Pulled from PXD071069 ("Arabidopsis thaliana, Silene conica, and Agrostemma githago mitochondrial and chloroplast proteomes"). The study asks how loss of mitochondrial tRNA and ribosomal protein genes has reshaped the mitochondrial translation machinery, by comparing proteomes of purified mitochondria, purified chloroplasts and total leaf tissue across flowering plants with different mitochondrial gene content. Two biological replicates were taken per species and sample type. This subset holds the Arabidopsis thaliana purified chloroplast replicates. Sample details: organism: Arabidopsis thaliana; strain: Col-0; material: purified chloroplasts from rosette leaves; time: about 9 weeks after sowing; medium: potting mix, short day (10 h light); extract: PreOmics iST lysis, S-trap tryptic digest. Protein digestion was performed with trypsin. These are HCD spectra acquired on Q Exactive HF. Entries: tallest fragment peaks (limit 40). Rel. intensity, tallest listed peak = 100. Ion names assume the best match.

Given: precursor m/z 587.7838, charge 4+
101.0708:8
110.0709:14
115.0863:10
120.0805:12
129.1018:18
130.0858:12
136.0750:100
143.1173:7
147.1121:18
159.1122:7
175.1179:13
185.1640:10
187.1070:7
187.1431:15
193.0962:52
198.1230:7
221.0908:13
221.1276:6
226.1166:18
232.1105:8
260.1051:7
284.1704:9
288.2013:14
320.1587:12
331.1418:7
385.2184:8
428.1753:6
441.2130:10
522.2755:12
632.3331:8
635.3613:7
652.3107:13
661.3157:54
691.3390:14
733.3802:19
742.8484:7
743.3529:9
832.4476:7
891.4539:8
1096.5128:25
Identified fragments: [(147.11, "y1"), (284.17, "y2"), (385.22, "y3"), (522.28, "y4"), (635.36, "y5"), (1096.51, "y9"), (661.32, "y11(2+)"), (441.21, "y11(3+)"), (742.85, "y12(2+)"), (221.09, "b2"), (320.16, "b3"), (129.10, "y1-H2O"), (130.09, "y1-NH3"), (652.31, "y11-H2O(2+)"), (193.10, "a2"), (198.12, "int(PQ-CO)"), (226.12, "int(PQ)"), (232.11, "int(C[Carbamidomethyl]V-CO)"), (260.11, "int(C[Carbamidomethyl]V)"), (331.14, "int(C[Carbamidomethyl]VA)"), (428.18, "int(PQSD)"), (101.07, "imm. Q"), (110.07, "imm. H"), (136.08, "imm. Y"), (743.35, "y12(2+) 13C")]
Candidates:
- GYVLTC[Carbamidomethyl]VAYPQSDC[Carbamidomethyl]VIHTHK (0.99)
Elemental formula: C103H158N28O31S2
Theoretical neutral mass: 2347.1089 Da
Bond coverage: 10 of 19
Precursor neutral mass: 2347.106 Da
Order not fixed by the main ion series: G1-Y2, L4-A8, P10-Q11, S12-V15